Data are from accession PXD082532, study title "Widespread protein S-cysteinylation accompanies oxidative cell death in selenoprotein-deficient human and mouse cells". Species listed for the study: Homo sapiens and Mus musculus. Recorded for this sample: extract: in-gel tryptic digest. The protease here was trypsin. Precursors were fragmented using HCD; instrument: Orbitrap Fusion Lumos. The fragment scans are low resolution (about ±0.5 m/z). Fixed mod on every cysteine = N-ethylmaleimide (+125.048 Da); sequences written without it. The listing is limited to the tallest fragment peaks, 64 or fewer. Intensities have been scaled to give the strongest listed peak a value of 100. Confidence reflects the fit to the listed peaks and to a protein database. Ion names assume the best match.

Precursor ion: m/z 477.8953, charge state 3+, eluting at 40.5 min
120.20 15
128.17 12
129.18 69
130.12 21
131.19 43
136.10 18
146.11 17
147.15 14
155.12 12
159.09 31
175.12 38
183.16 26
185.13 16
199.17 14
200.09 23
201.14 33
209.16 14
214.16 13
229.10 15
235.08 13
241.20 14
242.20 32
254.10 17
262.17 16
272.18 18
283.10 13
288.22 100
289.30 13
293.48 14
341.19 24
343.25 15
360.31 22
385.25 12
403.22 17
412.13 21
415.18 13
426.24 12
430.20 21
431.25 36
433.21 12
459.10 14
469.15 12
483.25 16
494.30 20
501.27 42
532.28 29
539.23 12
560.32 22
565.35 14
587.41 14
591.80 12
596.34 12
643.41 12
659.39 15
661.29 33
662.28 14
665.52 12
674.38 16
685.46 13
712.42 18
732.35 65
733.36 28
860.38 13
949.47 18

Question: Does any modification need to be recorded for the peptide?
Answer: No.

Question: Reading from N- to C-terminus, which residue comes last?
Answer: Arginine, R.

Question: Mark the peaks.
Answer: a2 (131.19), b2 (159.09), y1 (175.12), y2 (288.22), b4-18 (341.19), y3-18 (385.25), y3 (403.22), b5 (430.20), b6-18 (483.25), b6 (501.27), y4 (532.28), y5 (661.29), y5 isotope (662.28), y6 (732.35), y6 isotope (733.36), y7 (860.38)

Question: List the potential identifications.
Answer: SAEAAAAQAEEDLR
P(correct): 0.99
Alternative assignments: none

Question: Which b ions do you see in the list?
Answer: b2, b5 and b6.

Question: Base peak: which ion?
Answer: m/z 288.22 is due to y2, that is, the last 2 residues (LR), charge 1+.

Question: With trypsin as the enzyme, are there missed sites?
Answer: Count: 0.